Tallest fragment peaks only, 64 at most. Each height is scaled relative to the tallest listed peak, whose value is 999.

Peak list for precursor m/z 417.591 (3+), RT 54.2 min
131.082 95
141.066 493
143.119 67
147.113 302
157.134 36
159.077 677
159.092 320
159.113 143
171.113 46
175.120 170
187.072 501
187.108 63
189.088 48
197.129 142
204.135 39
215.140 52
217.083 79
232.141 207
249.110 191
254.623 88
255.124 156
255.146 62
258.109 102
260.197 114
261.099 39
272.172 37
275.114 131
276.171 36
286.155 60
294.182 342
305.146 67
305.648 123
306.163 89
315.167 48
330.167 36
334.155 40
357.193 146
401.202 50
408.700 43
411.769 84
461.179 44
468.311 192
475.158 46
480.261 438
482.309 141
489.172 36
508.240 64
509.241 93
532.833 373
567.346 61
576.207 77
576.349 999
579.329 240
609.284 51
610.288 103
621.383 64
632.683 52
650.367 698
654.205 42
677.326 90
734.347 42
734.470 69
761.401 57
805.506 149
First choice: VSEIALRPLPR
Confidence: confident, 99%
Other contenders: -
Elemental formula: C56H99N17O15 | Monoisotopic mass: 1249.7507 Da | Intensity explained: 28% | Cleavages seen: 7 of 10 | Source protein: CBS domain-containing protein (CHLRE_01g037150v5, A0A2K3E760) | Observed mass: 1249.751 Da
Ion assignments:
a2+ 159.11
y1+ 175.12
b2+ 187.11
y2-NH3+ 255.15
y2+ 272.17
SEI internal 330.17
SEIA internal 401.20
y7++ 411.77
y8++ 468.31
y4+ 482.31
y9++ 532.83
y10-H2O++ 567.35
y10++ 576.35
y5-NH3+ 621.38
y6-NH3+ 734.47
y7-NH3+ 805.51

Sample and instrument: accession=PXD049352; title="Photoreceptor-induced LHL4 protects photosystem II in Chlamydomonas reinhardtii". In terms of species, the sample is from Chlamydomonas reinhardtii. Proteolysis: trypsin. Instrument | Orbitrap Exploris 480.